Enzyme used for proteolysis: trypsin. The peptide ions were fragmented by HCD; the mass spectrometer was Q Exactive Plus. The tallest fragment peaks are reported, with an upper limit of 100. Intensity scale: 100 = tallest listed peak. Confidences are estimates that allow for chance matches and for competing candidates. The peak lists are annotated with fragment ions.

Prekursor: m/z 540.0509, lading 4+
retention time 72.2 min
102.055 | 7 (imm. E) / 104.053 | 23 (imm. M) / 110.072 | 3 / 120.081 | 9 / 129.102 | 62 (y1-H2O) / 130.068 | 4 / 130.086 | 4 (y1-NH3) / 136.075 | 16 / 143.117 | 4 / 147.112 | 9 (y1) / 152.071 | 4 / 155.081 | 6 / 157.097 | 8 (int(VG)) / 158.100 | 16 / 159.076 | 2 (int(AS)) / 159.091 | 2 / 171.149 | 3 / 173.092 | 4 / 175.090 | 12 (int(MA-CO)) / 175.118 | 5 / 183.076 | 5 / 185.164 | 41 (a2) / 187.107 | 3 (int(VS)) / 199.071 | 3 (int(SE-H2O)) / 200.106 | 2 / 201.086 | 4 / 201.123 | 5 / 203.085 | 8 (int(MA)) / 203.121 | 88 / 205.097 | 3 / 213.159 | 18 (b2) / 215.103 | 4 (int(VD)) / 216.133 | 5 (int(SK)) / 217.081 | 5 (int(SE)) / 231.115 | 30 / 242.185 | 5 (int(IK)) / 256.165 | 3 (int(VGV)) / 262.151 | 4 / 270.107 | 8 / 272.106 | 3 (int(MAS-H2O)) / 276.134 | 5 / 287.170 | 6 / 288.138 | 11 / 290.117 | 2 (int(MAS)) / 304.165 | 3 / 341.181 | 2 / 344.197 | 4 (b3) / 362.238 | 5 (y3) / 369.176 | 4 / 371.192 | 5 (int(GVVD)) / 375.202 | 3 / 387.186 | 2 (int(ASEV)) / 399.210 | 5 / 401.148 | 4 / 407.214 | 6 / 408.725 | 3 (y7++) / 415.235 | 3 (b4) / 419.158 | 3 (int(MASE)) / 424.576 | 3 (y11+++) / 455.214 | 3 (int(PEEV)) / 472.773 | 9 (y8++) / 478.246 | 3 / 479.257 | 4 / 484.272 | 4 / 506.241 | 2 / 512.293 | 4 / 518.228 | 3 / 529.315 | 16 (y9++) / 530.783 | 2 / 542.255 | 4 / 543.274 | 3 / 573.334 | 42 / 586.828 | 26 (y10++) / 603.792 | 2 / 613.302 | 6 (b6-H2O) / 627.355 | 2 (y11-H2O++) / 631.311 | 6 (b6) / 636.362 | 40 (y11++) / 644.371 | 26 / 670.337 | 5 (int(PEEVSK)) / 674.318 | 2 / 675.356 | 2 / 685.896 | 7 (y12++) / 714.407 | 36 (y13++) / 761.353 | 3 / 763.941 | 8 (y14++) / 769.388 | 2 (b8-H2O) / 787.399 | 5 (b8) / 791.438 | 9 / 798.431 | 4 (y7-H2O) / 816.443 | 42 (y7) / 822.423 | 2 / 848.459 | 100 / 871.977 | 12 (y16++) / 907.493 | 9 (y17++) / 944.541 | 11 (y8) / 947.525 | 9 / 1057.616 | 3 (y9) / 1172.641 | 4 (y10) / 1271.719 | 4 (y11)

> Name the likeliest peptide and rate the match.
VIMASEVGVVDIKPEEVSKK
ID confidence: almost certain

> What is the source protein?
glutamate synthase (NADH) (Mp_1g25420, A0AAF6AU64), residues 512 to 531; the same sequence is also encoded elsewhere (other genes: 1).

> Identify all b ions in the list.
b2, b3, b4, b6 and b8.

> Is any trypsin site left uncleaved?
Missed cleavage count: 1; located after K19.